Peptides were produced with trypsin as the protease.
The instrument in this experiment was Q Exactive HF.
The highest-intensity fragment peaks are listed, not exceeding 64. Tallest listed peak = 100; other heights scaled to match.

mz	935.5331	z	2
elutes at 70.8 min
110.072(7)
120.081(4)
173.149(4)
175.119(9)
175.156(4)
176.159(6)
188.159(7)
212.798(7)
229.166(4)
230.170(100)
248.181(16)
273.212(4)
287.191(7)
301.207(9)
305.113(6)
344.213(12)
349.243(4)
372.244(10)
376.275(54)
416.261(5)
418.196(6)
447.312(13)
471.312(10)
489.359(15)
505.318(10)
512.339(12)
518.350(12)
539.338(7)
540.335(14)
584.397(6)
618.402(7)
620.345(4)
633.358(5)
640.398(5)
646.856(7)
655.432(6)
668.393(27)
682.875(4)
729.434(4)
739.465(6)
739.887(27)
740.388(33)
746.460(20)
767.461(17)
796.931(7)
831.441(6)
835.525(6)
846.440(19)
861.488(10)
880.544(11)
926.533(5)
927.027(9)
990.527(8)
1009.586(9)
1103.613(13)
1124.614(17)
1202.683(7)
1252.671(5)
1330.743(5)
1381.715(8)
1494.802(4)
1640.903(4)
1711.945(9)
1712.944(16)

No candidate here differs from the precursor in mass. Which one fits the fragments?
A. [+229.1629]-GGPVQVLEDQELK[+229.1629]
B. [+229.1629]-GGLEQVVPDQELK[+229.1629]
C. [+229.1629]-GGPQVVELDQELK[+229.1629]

A. The number of matched b and y ions is 20 for A, 12 for B and 16 for C.

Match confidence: 0.99
Peak assignments: 376.275: y1, 489.359: y2, 618.402: y3, 746.460: y4, 861.488: y5, 990.527: y6, 1103.613: y7, 1202.683: y8, 1330.743: y9, 287.191: b1, 344.213: b2, 540.335: b4, 668.393: b5, 767.461: b6, 880.544: b7, 1009.586: b8, 1124.614: b9, 1252.671: b10, 1381.715: b11, 1494.802: b12, 729.434: y4-NH3, 512.339: a4, 640.398: a5, 739.465: a6, 926.533: precursor-H2O^2+, 927.027: precursor-NH3^2+, 230.170: intact tag